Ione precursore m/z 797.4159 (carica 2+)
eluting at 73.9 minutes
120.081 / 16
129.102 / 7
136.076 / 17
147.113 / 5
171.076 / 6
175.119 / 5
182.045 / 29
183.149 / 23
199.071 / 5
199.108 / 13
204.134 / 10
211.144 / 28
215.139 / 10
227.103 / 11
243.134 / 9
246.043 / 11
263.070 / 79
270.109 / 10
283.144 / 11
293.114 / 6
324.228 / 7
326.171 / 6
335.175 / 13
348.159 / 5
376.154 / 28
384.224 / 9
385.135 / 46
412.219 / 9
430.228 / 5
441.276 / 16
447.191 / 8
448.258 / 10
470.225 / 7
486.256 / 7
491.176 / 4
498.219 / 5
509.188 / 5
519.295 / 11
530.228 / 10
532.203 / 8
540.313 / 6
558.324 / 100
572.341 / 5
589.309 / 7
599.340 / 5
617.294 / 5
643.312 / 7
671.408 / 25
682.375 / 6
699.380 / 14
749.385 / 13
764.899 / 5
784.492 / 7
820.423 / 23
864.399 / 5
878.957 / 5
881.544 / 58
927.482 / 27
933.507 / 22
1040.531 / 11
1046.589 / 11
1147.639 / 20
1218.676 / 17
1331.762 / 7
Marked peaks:
ion	m/z
y1	147.113
y2	204.134
y3	335.175
y4	448.258
y5	519.295
y7	749.385
y8	820.423
y9	933.507
y10	1046.589
y11	1147.639
y12	1218.676
y13	1331.762
b2	263.070
b3	376.154
b4	447.191
y1-H2O	129.102
b2-CH4SO	199.071
b5-H2O	530.228
b6-H2O	643.312
a3	348.159
Rank 1: DM(ox)IATLLATEALMGK - 99%
Modifications: oxidation on M2
Molecular formula: C68H120N16O23S2
Calculated mass: 1592.8154 Da
Precursor error: +1.2 ppm
Intensity explained: 33%
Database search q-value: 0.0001
Taxon: Dehalobacter restrictus
Observed mass: 1592.817 Da

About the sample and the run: The sample analysed here came from Dehalobacter restrictus. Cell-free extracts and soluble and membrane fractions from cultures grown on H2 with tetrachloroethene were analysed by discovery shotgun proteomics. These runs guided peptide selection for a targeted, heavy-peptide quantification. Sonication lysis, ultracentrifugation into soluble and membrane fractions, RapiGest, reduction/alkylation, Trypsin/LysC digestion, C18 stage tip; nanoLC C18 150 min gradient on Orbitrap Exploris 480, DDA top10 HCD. The peptides result from digestion with trypsin. Instrument: Orbitrap Exploris 480; fragmentation: HCD.